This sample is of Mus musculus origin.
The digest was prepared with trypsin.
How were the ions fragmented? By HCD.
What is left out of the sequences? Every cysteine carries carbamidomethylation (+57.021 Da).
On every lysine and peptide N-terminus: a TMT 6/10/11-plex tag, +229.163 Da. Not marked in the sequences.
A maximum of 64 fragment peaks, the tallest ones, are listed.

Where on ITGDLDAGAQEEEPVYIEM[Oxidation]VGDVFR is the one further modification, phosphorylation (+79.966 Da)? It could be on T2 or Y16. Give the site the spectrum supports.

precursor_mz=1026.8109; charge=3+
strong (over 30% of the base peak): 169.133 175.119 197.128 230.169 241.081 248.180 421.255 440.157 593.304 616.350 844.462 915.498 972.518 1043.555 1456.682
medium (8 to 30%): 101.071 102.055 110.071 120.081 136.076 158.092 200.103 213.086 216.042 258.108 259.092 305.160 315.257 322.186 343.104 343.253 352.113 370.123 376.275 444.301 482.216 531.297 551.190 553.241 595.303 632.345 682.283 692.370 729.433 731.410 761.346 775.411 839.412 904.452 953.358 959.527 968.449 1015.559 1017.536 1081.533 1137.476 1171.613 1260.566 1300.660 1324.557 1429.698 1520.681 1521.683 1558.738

Site assignment: Y16 (ITGDLDAGAQEEEPVY[Phospho]IEM[Oxidation]VGDVFR). The assignment to Y16 agrees with b4+ at 616.350, b6+ at 844.462 and b8+ at 972.518, while the assignment to T2 does not.

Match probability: 0.99
Interpreted peaks: {"Q immonium": 101.071, "E immonium": 102.055, "F immonium": 120.081, "Y immonium": 136.076, "y1-NH3+": 158.092, "internal PV-CO": 169.133, "y1+": 175.119, "internal PV": 197.128, "internal AQ": 200.103, "Y(ph) immonium": 216.042, "cleaved tag": 230.169, "internal EE-H2O": 241.081, "internal QE": 258.108, "internal EE": 259.092, "y2-NH3+": 305.160, "a1+": 315.257, "y2+": 322.186, "internal VY[Phospho]": 343.104, "b1+": 343.253, "y3+": 421.255, "internal PVY[Phospho]": 440.157, "b2+": 444.301, "internal PVY[Phospho]I": 553.241, "y5+": 593.304, "b4+": 616.350, "internal PVY[Phospho]IE": 682.283, "y6+": 692.370, "b5+": 729.433, "y7-CH4SO+": 775.411, "y7+": 839.412, "b6+": 844.462, "y8-CH4SO+": 904.452, "b7+": 915.498, "y8+": 968.449, "b8+": 972.518, "a9+": 1015.559, "y9-CH4SO+": 1017.536, "b9+": 1043.555, "y9+": 1081.533, "b10+": 1171.613, "y10-CH4SO+": 1260.566, "b11+": 1300.660, "y10+": 1324.557, "b12+": 1429.698, "y12-CH4SO+": 1456.682, "y12+": 1520.681, "y12+ 13C": 1521.683, "b13+": 1558.738}